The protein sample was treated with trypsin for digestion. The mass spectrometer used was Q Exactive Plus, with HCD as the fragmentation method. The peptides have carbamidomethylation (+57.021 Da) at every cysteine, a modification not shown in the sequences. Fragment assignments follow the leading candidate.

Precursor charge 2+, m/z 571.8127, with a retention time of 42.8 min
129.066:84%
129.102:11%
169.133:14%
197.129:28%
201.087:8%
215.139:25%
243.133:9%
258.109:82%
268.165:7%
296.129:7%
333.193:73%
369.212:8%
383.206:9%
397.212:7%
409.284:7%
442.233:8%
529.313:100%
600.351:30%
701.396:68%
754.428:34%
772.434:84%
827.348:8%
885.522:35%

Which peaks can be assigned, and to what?
333.193: y2, 529.313: y4, 600.351: y5, 701.396: y6, 772.434: y7, 885.522: y8, 129.066: b2, 258.109: b3, 442.233: b5, 129.102: y1-H2O, 754.428: y7-H2O, 169.133: PV-CO internal, 197.129: PV internal, 201.087: AE internal, 215.139: EL-CO internal, 243.133: EL internal, 268.165: APV internal, 369.212: TAPV internal, 383.206: PVW internal

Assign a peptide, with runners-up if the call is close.
GAELATAPVWK
Chance of being right: 0.99

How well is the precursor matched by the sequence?
The theoretical value, m/z 571.8139, yields a relative error of -2.0 ppm.